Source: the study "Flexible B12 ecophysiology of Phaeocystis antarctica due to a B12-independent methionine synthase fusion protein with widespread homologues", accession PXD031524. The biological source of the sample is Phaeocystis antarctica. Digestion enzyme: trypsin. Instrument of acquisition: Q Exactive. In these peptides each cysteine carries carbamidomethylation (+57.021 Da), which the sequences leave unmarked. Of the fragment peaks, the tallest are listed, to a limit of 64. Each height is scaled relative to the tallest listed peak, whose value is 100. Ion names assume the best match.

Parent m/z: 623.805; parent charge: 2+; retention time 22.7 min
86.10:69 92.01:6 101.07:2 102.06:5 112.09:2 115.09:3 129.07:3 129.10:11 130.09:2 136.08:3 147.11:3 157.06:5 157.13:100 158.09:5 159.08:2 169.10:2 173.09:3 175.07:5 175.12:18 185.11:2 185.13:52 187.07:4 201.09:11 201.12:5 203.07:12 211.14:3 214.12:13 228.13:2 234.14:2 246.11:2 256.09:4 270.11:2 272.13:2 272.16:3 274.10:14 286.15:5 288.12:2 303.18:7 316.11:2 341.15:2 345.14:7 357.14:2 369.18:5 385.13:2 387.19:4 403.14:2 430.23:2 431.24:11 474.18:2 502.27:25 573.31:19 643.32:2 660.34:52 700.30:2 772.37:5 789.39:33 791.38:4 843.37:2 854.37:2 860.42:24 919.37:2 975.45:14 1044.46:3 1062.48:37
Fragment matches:
m/z 157.13: a2
m/z 86.10: immonium L/I
m/z 185.13: b2
m/z 660.34: y6
m/z 1062.48: y10
m/z 789.39: y7
m/z 502.27: y4
m/z 860.42: y8
m/z 573.31: y5
m/z 175.12: y1
m/z 975.45: y9
m/z 274.10: internal SDA
m/z 203.07: internal SD
m/z 431.24: y3
m/z 201.09: internal AE
m/z 303.18: y2
m/z 369.18: b4-18
m/z 286.15: y2-17
m/z 102.06: immonium E
m/z 175.07: internal SD-28
m/z 201.12: internal LS
m/z 158.09: y1-17
m/z 187.07: internal DA
m/z 387.19: b4
m/z 256.09: internal SDA-18
m/z 272.16: b3
m/z 1044.46: y10-18
m/z 173.09: internal AE-28
m/z 316.11: internal DAE
m/z 112.09: immonium R-17
m/z 403.14: internal SDAE
m/z 159.08: internal SA
m/z 270.11: internal AES-18
m/z 643.32: y6-17
m/z 288.12: internal AES
m/z 101.07: immonium Q
Top candidate: ALSDAESAAQQR (prob. 0.99)
Modifications: none | Formula: C49H83N17O21 | Calculated mass: 1245.5949 Da | Bonds covered: 10 of 11 | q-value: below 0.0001 | Taxon: Phaeocystis antarctica